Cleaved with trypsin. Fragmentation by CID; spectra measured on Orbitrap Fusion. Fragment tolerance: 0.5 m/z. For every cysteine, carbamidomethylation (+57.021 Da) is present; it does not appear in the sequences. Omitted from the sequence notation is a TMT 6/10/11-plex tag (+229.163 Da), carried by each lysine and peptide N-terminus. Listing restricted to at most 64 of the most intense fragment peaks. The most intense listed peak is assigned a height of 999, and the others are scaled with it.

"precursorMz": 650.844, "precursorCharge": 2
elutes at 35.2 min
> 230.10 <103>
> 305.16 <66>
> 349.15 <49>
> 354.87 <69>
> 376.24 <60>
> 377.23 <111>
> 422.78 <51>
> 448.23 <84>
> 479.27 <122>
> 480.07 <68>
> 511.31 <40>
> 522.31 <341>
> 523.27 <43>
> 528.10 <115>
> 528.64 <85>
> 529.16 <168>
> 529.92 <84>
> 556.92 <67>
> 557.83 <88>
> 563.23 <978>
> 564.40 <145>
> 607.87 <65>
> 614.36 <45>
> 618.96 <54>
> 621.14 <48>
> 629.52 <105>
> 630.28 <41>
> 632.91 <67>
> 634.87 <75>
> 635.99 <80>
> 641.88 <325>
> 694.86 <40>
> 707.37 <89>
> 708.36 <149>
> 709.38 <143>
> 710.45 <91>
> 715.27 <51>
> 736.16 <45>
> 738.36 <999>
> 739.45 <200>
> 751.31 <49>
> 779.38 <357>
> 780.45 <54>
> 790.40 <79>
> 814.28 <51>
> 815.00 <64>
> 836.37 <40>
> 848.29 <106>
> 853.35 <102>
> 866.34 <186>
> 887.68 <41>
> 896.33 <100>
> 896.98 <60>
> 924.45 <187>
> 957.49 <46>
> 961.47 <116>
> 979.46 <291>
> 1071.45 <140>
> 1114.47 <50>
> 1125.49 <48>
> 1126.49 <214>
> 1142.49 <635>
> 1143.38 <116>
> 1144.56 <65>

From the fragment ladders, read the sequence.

The precursor's neutral mass is 1299.673 Da, given m/z 650.844 and charge 2+.

Reading the y ions from the C-terminus, with water plus a proton (19.018) as the start:
y? 522.31: +503.29 = a gap that this step does not resolve
y? 738.36: +216.05 = a gap that may be D + T, or E + S (this step gives no order)
y? 853.35: +114.99 = D
y? 924.45: +71.10 = A
Delta (MH+ - last y): 376.23 = F with the terminal +229.16

b ions in order from the N-terminus, measured from a proton (1.007):
b1 377.23: +376.22 = F with the terminal +229.16
b2 448.23: +71.00 = A
b3 563.23: +115.00 = D
b5 779.38: +216.15 = a gap that may be D + T, or E + S (this step gives no order)
b6 866.34: +86.96 = S
b7 979.46: +113.12 = L/I
b8 1126.49: +147.03 = F
Remainder from the last b ion to MH+ minus water: 156.18 = R

Putting the steps together: FAD[gap 216.15]SLFR. This is not a full sequence. Each L may be isoleucine.

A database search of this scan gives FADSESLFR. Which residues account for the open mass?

Gap 216.15 -> SE (216.075)
The whole peptide comes to 1299.666 Da, against 1299.673 measured.

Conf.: firm
Labelled peaks: y4 522.31 | y6 +SE 738.36 | y7 +D 853.35 | y8 +A 924.45 | b1 +F 377.23 | b2 +A 448.23 | b3 +D 563.23 | b5 +SE 779.38 | b6 +S 866.34 | b7 +L 979.46 | b8 +F 1126.49 | y2-NH3 305.16 | y7-NH3 836.37 | b6-H2O 848.29 | b7-H2O 961.47 | a1 349.15 | a5 751.31 | parent-H2O^2+ 641.88 | y4 isotope 523.27 | b3 isotope 564.40 | y6 isotope 739.45 | b5 isotope 780.45